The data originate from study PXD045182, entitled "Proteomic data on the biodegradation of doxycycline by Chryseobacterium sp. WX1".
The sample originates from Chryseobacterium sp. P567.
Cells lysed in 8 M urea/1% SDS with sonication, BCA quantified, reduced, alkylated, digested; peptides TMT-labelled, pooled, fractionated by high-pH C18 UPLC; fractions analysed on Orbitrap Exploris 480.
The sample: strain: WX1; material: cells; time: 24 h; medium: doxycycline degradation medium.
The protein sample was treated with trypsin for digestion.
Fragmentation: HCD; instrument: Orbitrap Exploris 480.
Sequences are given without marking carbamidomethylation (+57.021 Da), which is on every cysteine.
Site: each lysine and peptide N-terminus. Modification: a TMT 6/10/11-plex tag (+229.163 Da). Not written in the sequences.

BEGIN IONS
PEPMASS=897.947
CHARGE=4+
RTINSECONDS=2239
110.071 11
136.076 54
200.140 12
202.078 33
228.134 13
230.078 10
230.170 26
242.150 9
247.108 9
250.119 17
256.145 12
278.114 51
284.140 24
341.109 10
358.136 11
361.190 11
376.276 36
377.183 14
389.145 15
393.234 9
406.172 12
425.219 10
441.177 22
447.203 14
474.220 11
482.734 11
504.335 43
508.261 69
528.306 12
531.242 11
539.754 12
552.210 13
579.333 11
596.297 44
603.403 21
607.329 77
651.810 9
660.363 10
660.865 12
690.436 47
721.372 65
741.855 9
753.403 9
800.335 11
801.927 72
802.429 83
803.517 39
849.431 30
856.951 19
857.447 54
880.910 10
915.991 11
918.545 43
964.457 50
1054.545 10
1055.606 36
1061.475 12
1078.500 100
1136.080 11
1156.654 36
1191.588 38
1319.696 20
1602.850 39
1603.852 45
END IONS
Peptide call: YDVNQDNIQYNYVQPWYTHDLSVQK (prob. 0.99)
PTMs: only the fixed ones; Molecular formula: C158[13C]8H240N38[15N]2O49; Calculated mass: 3587.7727 Da; Cleavages seen: 19 of 24; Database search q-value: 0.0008; Protein: TonB-dependent receptor (EU348_12575, A0A411DNN0); Residues the ladder does not order: Q9-Q14
Peak labels: 110.071 (H immonium), 136.076 (Y immonium), 200.140 (NI-CO internal), 228.134 (NI internal), 230.078 (DN internal), 230.170 (intact tag), 242.150 (IQ internal), 250.119 (YN-CO internal), 256.145 (PW-CO internal), 278.114 (YN internal), 284.140 (PW internal), 358.136 (NQD internal), 376.276 (y_1), 377.183 (NYV internal), 393.234 (b_1), 406.172 (QYN internal), 441.177 (YNY internal), 447.203 (PWY internal), 504.335 (y_2), 508.261 (b_2), 528.306 (y_7++), 579.333 (a_3), 603.403 (y_3), 607.329 (b_3), 660.363 (y_9++), 660.865 (y_9++ iso1), 690.436 (y_4), 721.372 (b_4), 753.403 (y_10++), 800.335 (PWYTHD internal), 801.927 (y_11++), 802.429 (y_11++ iso1), 803.517 (y_5), 849.431 (b_5), 856.951 (y_12-H2O++), 857.447 (y_12-NH3++), 918.545 (y_6), 964.457 (b_6), 1055.606 (y_7), 1061.475 (b_7-NH3), 1078.500 (b_7), 1156.654 (y_8), 1191.588 (b_8), 1602.850 (y_11), 1603.852 (y_11 iso1)